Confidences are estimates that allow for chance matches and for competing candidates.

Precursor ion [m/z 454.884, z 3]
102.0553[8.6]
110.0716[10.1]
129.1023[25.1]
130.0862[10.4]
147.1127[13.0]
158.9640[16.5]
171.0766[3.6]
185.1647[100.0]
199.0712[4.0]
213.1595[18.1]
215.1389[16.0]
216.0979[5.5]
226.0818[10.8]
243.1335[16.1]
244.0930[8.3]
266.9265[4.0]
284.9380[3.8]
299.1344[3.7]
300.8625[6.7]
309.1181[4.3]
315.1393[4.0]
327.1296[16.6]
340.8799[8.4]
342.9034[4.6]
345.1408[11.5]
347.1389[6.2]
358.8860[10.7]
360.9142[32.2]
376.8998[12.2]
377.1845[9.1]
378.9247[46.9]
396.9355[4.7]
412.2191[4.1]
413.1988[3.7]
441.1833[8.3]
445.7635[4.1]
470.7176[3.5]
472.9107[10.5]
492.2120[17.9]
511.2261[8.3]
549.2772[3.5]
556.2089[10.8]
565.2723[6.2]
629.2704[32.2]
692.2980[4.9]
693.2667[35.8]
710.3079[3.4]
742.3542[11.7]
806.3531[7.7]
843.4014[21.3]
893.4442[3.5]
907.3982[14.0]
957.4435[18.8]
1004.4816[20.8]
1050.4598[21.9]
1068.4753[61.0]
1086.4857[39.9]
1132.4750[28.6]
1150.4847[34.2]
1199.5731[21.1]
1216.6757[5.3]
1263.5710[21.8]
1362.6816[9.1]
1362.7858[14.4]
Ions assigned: 147.1127 y1 +K, 441.1833 y3 +M[Oxidation]M[Oxidation], 556.2089 y4 +D, 693.2667 y5 +H, 347.1389 y5^2+, 806.3531 y6 +L, 907.3982 y7 +T, 511.2261 y8^2+ +N, 1150.4847 y9 +E, 1263.5710 y10 +I, 213.1595 b2 +VI, 129.1023 y1-H2O, 130.0862 y1-NH3, 377.1845 y3-CH4SO, 492.2120 y4-CH4SO, 629.2704 y5-CH4SO, 315.1393 y5-CH4SO^2+, 742.3542 y6-CH4SO, 843.4014 y7-CH4SO, 957.4435 y8-CH4SO, 1086.4857 y9-CH4SO, 1132.4750 y9-H2O, 1199.5731 y10-CH4SO, 185.1647 a2, 327.1296 ENT-H2O internal, 345.1408 ENT internal, 102.0553 imm(E), 110.0716 imm(H)
Top hit: VIENTLHDM[Oxidation]M[Oxidation]K
Estimated probability: 0.99
Calculated mass: 1361.6319 Da | Matched intensity: 58% | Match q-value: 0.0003 | Protein match: 30S ribosomal protein S3ae (rps3ae, A0A060HH27) | Position in protein: 50-60

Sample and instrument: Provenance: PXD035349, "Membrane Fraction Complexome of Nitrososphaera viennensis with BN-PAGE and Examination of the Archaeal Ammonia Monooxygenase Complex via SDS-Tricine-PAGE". The biological source of the sample is Nitrososphaera viennensis EN76. Experimental condition: strain: EN76; material: membrane fraction; medium: freshwater medium with ammonium chloride and pyruvate; setting: continuous bioreactor culture; extract: n-dodecyl-beta-D-maltoside solubilised membrane proteins, gel bands. The proteins were cleaved with trypsin. Instrument: Q Exactive HF. Charge deconvolution was applied to those fragments whose charge was readable.